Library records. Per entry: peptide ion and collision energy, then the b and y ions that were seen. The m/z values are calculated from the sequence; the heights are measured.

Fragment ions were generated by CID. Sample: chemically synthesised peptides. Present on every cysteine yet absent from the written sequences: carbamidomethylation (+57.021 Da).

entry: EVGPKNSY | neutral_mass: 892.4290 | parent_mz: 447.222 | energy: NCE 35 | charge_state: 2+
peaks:
182.081 / 909 [y_1]
229.118 / 288 [b_2]
269.113 / 348 [y_2]
286.140 / 30 [b_3]
304.656 / 227 [y_5++]
333.166 / 879 [y_6++]
356.685 / 61 [b_7++]
383.193 / 106 [b_4]
511.287 / 76 [b_5]
608.304 / 242 [y_5]
625.330 / 45 [b_6]
665.325 / 1000 [y_6]
712.362 / 273 [b_7]

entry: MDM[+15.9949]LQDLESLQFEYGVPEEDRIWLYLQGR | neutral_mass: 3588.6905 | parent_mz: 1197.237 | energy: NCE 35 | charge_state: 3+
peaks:
394.110 / 10 [b_3]
473.283 / 20 [y_4]
507.194 / 10 [b_4]
524.801 / 20 [y_8++]
602.851 / 50 [y_9++]
635.253 / 40 [b_5]
636.346 / 40 [y_5]
660.365 / 30 [y_10++]
724.886 / 70 [y_11++]
749.430 / 30 [y_6]
750.280 / 30 [b_6]
789.407 / 20 [y_12++]
837.934 / 1000 [y_13++]
863.364 / 30 [b_7]
887.468 / 60 [y_14++]
915.979 / 230 [y_15++]
935.510 / 50 [y_7]
992.406 / 40 [b_8]
997.510 / 150 [y_16++]
1048.594 / 40 [y_8]
1062.031 / 110 [y_17++]
1079.438 / 20 [b_9]
1135.566 / 240 [y_18++]
1256.137 / 150 [y_20++]
1299.653 / 370 [y_21++]
1320.581 / 40 [b_11]
1328.101 / 10 [b_22++]
1364.174 / 360 [y_22++]
1420.716 / 160 [y_23++]
1448.765 / 10 [y_11]
1467.649 / 30 [b_12]
1478.230 / 290 [y_24++]
1542.259 / 130 [y_25++]
1559.215 / 10 [b_25++]
1596.692 / 20 [b_13]
1598.801 / 70 [y_26++]
1615.757 / 20 [b_26++]
1672.319 / 20 [y_27++]
1679.786 / 10 [b_27++]
1759.755 / 20 [b_14]
1915.845 / 80 [b_16]

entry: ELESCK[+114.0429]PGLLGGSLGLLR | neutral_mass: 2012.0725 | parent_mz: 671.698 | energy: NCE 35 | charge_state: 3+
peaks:
243.134 / 30 [b_2]
288.203 / 50 [y_2]
358.227 / 20 [y_7++]
372.177 / 40 [b_3]
386.737 / 20 [y_8++]
401.287 / 80 [y_3]
443.279 / 170 [y_9++]
458.309 / 600 [y_4]
459.209 / 150 [b_4]
499.821 / 30 [y_10++]
528.332 / 30 [y_11++]
564.771 / 50 [b_9++]
571.393 / 140 [y_5]
576.859 / 450 [y_12++]
619.239 / 100 [b_5]
621.313 / 280 [b_10++]
649.824 / 50 [b_11++]
658.425 / 110 [y_6]
678.335 / 10 [b_12++]
697.928 / 110 [y_13++]
715.446 / 300 [y_7]
721.851 / 60 [b_13++]
772.468 / 1000 [y_8]
778.393 / 180 [b_14++]
806.904 / 50 [b_15++]
821.459 / 120 [y_15++]
861.377 / 110 [b_6]
863.446 / 60 [b_16++]
885.552 / 280 [y_9]
919.988 / 20 [b_17++]
942.522 / 20 [y_17++]
998.636 / 30 [y_10]
1128.535 / 30 [b_9]
1152.710 / 10 [y_12]

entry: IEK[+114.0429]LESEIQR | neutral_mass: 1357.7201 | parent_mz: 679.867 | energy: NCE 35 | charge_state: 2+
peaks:
243.134 / 60 [b_2]
303.178 / 120 [y_2]
416.262 / 170 [y_3]
472.240 / 10 [b_7++]
485.272 / 490 [b_3]
545.304 / 140 [y_4]
558.804 / 1000 [y_8++]
592.812 / 10 [b_9++]
598.356 / 250 [b_4]
623.325 / 230 [y_9++]
632.336 / 480 [y_5]
727.398 / 170 [b_5]
761.379 / 600 [y_6]
814.430 / 80 [b_6]
874.463 / 660 [y_7]
943.473 / 80 [b_7]
1056.557 / 90 [b_8]
1116.601 / 110 [y_8]
1184.616 / 110 [b_9]

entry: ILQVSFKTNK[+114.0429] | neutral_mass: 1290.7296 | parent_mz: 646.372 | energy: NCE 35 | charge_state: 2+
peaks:
227.175 / 130 [b_2]
261.156 / 160 [y_1]
355.234 / 530 [b_3]
375.199 / 70 [y_2]
376.208 / 20 [y_5++]
408.753 / 10 [b_7++]
419.725 / 20 [y_6++]
454.302 / 220 [b_4]
459.276 / 40 [b_8++]
476.246 / 140 [y_3]
516.298 / 40 [b_9++]
533.288 / 480 [y_8++]
541.334 / 120 [b_5]
589.830 / 370 [y_9++]
604.341 / 280 [y_4]
688.403 / 70 [b_6]
751.410 / 430 [y_5]
816.498 / 70 [b_7]
838.442 / 1000 [y_6]
917.545 / 100 [b_8]
937.510 / 570 [y_7]
1031.588 / 180 [b_9]
1065.569 / 140 [y_8]

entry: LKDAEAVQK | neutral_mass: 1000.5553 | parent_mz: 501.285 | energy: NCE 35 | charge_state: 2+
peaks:
242.186 / 130 [b_2]
275.171 / 20 [y_2]
357.213 / 50 [b_3]
374.240 / 20 [y_3]
428.250 / 30 [b_4]
445.277 / 360 [y_4]
557.293 / 50 [b_5]
574.320 / 50 [y_5]
628.330 / 20 [b_6]
645.357 / 140 [y_6]
727.398 / 60 [b_7]
760.384 / 1000 [y_7]
855.457 / 50 [b_8]
888.479 / 10 [y_8]

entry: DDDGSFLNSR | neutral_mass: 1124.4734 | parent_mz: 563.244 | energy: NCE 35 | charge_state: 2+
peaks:
175.119 / 40 [y_1]
231.061 / 220 [b_2]
262.151 / 320 [y_2]
346.088 / 240 [b_3]
376.194 / 820 [y_3]
403.110 / 120 [b_4]
448.217 / 170 [y_8++]
489.278 / 820 [y_4]
490.142 / 710 [b_5]
505.731 / 70 [y_9++]
636.346 / 1000 [y_5]
637.210 / 640 [b_6]
723.378 / 330 [y_6]
750.294 / 520 [b_7]
780.400 / 470 [y_7]
864.337 / 200 [b_8]
895.427 / 440 [y_8]
951.369 / 40 [b_9]

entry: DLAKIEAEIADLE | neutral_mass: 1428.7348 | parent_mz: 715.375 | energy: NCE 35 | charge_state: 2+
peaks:
229.118 / 50 [b_2]
261.145 / 120 [y_2]
300.155 / 110 [b_3]
371.211 / 20 [b_7++]
376.171 / 130 [y_3]
428.250 / 60 [b_4]
435.732 / 10 [b_8++]
447.209 / 290 [y_4]
492.274 / 100 [b_9++]
527.793 / 90 [b_10++]
541.334 / 80 [b_5]
560.293 / 300 [y_5]
565.801 / 30 [y_10++]
585.306 / 950 [b_11++]
601.319 / 70 [y_11++]
641.848 / 1000 [b_12++]
657.861 / 100 [y_12++]
670.377 / 350 [b_6]
689.335 / 210 [y_6]
741.414 / 230 [b_7]
760.372 / 210 [y_7]
870.457 / 500 [b_8]
889.415 / 70 [y_8]
983.541 / 780 [b_9]
1002.499 / 80 [y_9]
1054.578 / 380 [b_10]
1130.594 / 20 [y_10]
1169.605 / 740 [b_11]
1201.631 / 30 [y_11]
1282.689 / 100 [b_12]